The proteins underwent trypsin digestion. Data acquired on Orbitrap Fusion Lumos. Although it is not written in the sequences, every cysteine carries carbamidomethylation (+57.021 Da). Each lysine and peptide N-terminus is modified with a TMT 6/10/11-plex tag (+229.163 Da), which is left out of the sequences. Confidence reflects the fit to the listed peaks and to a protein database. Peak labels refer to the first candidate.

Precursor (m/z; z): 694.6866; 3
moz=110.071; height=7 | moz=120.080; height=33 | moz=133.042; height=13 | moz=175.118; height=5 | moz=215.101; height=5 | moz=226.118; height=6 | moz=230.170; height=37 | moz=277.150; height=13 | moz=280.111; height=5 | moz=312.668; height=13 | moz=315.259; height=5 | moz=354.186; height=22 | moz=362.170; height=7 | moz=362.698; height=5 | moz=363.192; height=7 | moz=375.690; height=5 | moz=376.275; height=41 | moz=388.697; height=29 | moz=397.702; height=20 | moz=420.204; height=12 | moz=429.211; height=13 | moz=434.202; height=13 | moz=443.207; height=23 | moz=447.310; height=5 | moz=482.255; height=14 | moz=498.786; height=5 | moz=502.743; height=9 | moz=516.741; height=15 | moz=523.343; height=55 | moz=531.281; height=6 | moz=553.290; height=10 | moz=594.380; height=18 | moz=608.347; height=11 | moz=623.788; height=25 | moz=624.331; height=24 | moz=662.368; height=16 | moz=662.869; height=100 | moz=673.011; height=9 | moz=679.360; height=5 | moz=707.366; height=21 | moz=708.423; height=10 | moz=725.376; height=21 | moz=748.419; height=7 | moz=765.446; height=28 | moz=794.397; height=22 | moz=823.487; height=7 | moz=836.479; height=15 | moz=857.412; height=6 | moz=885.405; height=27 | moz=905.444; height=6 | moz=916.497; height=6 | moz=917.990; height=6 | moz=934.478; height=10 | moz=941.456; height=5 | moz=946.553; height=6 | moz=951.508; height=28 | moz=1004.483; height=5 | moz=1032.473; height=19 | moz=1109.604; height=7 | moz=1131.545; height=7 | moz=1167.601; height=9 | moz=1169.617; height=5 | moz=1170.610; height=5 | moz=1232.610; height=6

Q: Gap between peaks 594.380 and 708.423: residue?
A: The separation is 114.043, consistent with asparagine (N) at residue mass 114.043.

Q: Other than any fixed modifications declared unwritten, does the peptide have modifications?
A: Modifications to report: none.

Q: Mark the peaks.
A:
y1	376.275
y2	523.343
y3	594.380
y4	708.423
y5	765.446
y6	836.479
y7	951.508
b2	482.255
b3	553.290
b3²⁺	277.150
b4	624.331
b4²⁺	312.668
b5	725.376
b5²⁺	363.192
b6	885.405
b6²⁺	443.207
b7	1032.473
b7²⁺	516.741
b8	1131.545
b9²⁺	623.788
y5-NH3	748.419
y7-NH3	934.478
b5-H2O	707.366
b5-H2O²⁺	354.186
b6-H2O²⁺	434.202
a6	857.412
a7	1004.483
int(VD)	215.101
int(FVD)	362.170
H immonium	110.071
F immonium	120.080
C(cam) immonium	133.042
tag ion	230.170

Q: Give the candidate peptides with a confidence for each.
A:
  HDAATCFVDAGNAFK [99%]

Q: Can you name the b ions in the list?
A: b2, b3, b4, b5, b6, b7, b8 and b9.

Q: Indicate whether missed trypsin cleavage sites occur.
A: No, none.

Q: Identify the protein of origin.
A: NSF attachment protein alpha (NAPA, A0ABI8AB29), residues 89 to 103.